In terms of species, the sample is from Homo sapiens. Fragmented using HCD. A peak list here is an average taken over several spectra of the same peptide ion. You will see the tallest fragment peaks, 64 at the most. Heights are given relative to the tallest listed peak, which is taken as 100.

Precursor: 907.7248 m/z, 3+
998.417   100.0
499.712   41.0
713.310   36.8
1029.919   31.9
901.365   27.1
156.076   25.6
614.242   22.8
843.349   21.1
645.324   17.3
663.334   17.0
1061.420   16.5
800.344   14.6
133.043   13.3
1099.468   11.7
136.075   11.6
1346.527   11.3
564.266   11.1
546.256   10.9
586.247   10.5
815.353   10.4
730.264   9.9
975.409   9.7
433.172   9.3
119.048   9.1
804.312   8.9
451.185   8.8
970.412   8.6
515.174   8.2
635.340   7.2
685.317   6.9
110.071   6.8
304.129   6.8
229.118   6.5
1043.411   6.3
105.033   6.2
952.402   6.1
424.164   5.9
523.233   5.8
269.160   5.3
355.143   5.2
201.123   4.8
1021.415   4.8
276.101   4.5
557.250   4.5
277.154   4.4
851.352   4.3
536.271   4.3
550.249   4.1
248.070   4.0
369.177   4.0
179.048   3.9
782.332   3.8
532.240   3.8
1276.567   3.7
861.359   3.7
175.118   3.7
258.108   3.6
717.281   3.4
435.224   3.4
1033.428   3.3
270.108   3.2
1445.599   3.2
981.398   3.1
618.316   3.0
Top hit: VEGTYLPPC[Carbamidomethyl]C[Carbamidomethyl]VVSC[Carbamidomethyl]TPPSC[Carbamidomethyl]C[Carbamidomethyl]QLH (99%)
Modifications: carbamidomethylation on C9, carbamidomethylation on C10, carbamidomethylation on C14, carbamidomethylation on C19 and carbamidomethylation on C20
Chemical formula: C113H177N31O37S5
Cleavages seen: 14 of 22
Protein: Keratin-associated protein 1-5 (KRTAP1-5, Q9BYS1)
Species: Homo sapiens
Assigned peaks:
- y(1), 156.076
- y(2), 269.160
- y(4), 557.250
- y(5), 717.281
- y(6), 804.312
- y(7), 901.365
- y(7)(2+), 451.185
- y(8), 998.417
- y(8)(2+), 499.712
- y(9), 1099.468
- y(11), 1346.527
- y(12), 1445.599
- y(16)(2+), 981.398
- y(17)(2+), 1029.919
- b(2), 229.118
- b(5), 550.249
- b(6), 663.334
- b(11), 1276.567
- y(17)-NH3(2+), 1021.415
- b(4)-H2O, 369.177
- b(5)-H2O, 532.240
- b(6)-H2O, 645.324
- a(2), 201.123
- a(6), 635.340
- int SC[Carbamidomethyl], 248.070
- int YL, 277.154
- int PPC[Carbamidomethyl], 355.143
- int GTYL, 435.224
- int PPC[Carbamidomethyl]C[Carbamidomethyl], 515.174
- int PPC[Carbamidomethyl]C[Carbamidomethyl]V, 614.242
- int PPC[Carbamidomethyl]C[Carbamidomethyl]VV, 713.310
- int PPSC[Carbamidomethyl]C[Carbamidomethyl]Q, 730.264
- immonium H, 110.071
- immonium C(cam), 133.043
- immonium Y, 136.075